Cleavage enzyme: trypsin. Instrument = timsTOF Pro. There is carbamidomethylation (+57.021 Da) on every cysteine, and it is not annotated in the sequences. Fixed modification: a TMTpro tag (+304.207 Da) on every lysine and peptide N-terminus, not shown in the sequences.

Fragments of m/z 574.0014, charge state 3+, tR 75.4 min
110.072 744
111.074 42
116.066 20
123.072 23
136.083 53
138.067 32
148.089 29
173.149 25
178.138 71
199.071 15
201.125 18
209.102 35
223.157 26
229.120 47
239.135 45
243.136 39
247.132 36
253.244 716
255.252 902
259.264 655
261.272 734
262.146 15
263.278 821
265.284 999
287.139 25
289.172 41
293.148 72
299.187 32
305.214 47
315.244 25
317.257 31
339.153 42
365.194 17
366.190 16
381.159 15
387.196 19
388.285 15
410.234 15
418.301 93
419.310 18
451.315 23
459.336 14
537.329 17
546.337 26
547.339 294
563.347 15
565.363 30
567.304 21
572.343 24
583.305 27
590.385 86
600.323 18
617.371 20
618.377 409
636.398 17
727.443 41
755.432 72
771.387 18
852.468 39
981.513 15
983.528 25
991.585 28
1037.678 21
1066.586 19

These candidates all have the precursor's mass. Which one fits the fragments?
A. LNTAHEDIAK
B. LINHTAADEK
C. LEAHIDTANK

Final answer: C, LEAHIDTANK.

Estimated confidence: 0.99
Ions assigned: immonium H = 110.072, b3+ = 618.377, b2+ = 547.339, b1+ = 418.301, a3+ = 590.385, b4+ = 755.432, cleaved tag = 305.214, immonium H M+1 = 111.074, a4+ = 727.443, y5+ = 852.468, y2+ = 565.363, y1+ = 451.315, b7-H2O+ = 1066.586, y3+ = 636.398